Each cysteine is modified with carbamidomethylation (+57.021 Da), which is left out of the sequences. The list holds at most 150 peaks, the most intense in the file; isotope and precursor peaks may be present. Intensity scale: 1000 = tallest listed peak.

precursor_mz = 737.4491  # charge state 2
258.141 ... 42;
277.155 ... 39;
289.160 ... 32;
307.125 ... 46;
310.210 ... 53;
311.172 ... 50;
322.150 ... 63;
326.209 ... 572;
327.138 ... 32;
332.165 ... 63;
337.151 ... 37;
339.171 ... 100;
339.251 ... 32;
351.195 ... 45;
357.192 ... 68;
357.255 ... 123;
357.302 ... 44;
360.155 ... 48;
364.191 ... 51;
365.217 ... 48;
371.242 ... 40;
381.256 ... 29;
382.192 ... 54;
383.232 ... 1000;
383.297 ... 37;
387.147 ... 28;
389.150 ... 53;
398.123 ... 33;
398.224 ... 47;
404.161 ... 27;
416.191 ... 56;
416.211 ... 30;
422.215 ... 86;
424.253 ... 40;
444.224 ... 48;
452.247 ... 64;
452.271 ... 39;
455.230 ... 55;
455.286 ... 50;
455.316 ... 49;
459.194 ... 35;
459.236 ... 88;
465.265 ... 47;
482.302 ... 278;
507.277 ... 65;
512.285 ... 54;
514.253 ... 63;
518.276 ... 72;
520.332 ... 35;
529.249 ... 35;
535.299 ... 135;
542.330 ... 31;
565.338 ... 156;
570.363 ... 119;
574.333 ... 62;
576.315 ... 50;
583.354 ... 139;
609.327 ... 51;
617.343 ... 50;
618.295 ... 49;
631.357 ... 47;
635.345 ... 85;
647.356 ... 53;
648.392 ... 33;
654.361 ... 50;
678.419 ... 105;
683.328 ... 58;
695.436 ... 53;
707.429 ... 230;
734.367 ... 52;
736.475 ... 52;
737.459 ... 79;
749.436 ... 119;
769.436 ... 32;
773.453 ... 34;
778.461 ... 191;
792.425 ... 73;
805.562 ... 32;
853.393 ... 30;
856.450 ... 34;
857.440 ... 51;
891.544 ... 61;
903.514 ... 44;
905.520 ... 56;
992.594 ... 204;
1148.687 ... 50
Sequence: [+27.9949]-LLAGVTIAHGGVIPK
Certainty: 90%
Runners-up: nothing close
Intensity explained: 47% | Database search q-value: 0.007
Assigned peaks: 326.209 [b3], 357.255 [y3], 365.217 [b4-18], 383.232 [b4], 482.302 [b5], 565.338 [b6-18], 570.363 [y6], 583.354 [b6], 678.419 [b7-18], 707.429 [y7], 778.461 [y8], 891.544 [y9], 992.594 [y10], 1148.687 [y12]

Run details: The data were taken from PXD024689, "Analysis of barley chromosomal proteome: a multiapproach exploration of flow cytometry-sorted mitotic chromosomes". Sampled organism(s): Hordeum vulgare. Experimental condition: strain: Morex. For digestion, trypsin was used. Note that the instrument was maXis.